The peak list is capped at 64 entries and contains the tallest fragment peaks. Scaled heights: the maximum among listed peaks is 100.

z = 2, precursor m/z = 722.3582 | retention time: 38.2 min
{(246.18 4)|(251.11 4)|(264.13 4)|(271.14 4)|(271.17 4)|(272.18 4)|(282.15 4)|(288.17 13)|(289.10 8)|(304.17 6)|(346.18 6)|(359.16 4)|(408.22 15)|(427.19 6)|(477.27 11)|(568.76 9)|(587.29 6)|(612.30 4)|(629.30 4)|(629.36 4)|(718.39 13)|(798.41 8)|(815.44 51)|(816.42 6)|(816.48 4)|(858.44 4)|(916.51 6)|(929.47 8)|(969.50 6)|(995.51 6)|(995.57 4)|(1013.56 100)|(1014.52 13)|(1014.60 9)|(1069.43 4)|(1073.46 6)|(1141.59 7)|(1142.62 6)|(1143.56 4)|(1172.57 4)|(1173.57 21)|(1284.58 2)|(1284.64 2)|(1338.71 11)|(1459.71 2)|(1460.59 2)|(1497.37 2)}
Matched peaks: {"718.39": "y6+", "815.44": "y7+", "408.22": "y7++", "916.51": "y8+", "1013.56": "y9+", "1173.57": "y10+", "587.29": "y10++", "271.14": "b3+", "1073.46": "b10+", "798.41": "y7-NH3+", "995.51": "y9-H2O+", "1284.58": "y11-NH3+"}
Peptide call: AAQC[+57.0215]PTPPSYVPR
Chance of being right: 0.99
Mods: carbamidomethylation on C4
Calculated monoisotopic mass: 1442.6976 Da
Mass error: +2.9 ppm
Matched intensity: 54%
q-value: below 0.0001
Measured neutral mass: 1442.702 Da
Order not shown by the fragments: A1-Q3, P8-Y10, V11-R13

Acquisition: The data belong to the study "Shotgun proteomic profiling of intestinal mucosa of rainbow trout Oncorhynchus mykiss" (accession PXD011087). Sample from Oncorhynchus mykiss. Posterior intestinal mucosa scraped, pooled from 3 fish, lysed in urea/thiourea/CHAPS buffer, FASP digestion with trypsin/Lys-C, iRT peptides spiked; microflow C18 LC on TripleTOF 5600+, information-dependent acquisition (Top-40) for library, SWATH for quantification. Experimental condition: material: posterior intestinal mucosa; treatment: Yersinia ruckeri biotype 2 (A7959-11) bath exposure; time: 3 days post exposure; extract: FASP tryptic digest. The protease used was trypsin. MS used: TripleTOF 5600.